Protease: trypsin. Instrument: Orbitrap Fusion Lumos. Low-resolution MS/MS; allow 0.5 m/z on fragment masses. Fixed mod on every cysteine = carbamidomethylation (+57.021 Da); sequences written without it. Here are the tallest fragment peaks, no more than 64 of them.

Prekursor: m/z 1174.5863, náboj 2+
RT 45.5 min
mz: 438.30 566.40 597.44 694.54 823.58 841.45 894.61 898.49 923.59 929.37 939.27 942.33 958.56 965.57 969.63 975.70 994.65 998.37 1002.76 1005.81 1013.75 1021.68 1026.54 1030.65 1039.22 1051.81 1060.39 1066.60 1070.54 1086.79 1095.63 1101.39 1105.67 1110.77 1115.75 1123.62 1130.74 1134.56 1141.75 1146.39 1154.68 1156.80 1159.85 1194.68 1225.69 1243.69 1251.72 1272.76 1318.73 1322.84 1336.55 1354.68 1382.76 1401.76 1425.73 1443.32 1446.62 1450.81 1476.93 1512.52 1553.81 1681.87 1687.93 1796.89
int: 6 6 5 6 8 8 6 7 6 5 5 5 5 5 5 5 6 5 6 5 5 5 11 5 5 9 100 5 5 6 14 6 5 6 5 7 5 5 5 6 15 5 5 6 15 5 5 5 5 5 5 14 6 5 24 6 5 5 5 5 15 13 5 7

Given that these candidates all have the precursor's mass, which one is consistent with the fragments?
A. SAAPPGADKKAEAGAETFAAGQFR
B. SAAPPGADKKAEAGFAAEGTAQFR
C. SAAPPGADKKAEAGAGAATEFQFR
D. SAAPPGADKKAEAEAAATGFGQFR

Candidate C, SAAPPGADKKAEAGAGAATEFQFR. For the b and y ions, the match counts are 21 for A, 19 for B, 23 for C and 18 for D.

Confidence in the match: secure
Fragment annotation: 597.44 y4, 898.49 y7, 969.63 y8, 1026.54 y9, 1154.68 y11, 1225.69 y12, 1354.68 y13, 1425.73 y14, 1553.81 y15, 1681.87 y16, 841.45 y16^2, 1796.89 y17, 1060.39 y21^2, 923.59 b10, 994.65 b11, 1123.62 b12, 1194.68 b13, 1251.72 b14, 1322.84 b15, 1450.81 b17, 1105.67 b12-H2O, 1095.63 y22^2 or a12